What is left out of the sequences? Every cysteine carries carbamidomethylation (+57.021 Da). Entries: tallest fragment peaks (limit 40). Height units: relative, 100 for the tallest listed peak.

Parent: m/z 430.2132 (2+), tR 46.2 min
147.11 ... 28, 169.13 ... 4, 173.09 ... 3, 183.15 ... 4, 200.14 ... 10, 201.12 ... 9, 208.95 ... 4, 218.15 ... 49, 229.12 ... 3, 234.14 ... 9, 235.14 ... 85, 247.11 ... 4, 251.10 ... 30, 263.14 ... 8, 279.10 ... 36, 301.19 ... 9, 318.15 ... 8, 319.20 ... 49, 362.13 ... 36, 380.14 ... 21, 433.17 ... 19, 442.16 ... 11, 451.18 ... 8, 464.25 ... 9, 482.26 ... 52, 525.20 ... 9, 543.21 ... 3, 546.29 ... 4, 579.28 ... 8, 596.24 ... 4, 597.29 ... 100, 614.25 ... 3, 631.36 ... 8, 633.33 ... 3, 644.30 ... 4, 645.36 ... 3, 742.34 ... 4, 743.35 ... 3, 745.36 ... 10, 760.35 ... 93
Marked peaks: 597.29: y5+, 760.35: y6+, 235.14: a2+, 482.26: y4+, 319.20: y3+, 218.15: y2+, 362.13: internal DYT-H2O, 279.10: internal YD, 251.10: internal YD-CO, 147.11: y1+, 380.14: internal DYT, 442.16: internal YDY, 200.14: y2-H2O+, 201.12: y2-NH3+, 301.19: y3-H2O+, 464.25: y4-H2O+, 579.28: y5-H2O+, 451.18: internal DYTA, 263.14: b2+, 742.34: y6-H2O+, 543.21: internal YDYT, 173.09: internal TA
Hits: {"VYDYTAK": "99%"}
Mods: none; Elemental formula: C40H58N8O13; Monoisotopic mass: 858.4123 Da; Precursor error: -0.6 ppm; Intensity explained: 86%; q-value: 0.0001; Neutral mass: 858.412 Da; Residues whose order the peaks leave open: none

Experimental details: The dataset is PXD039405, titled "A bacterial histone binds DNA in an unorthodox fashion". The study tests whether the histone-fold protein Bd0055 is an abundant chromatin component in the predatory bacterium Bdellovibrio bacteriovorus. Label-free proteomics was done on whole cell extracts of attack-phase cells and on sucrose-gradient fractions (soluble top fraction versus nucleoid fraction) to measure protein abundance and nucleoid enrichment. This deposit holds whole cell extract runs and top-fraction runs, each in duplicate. Enzyme used for proteolysis: trypsin. Precursor fragmentation: HCD.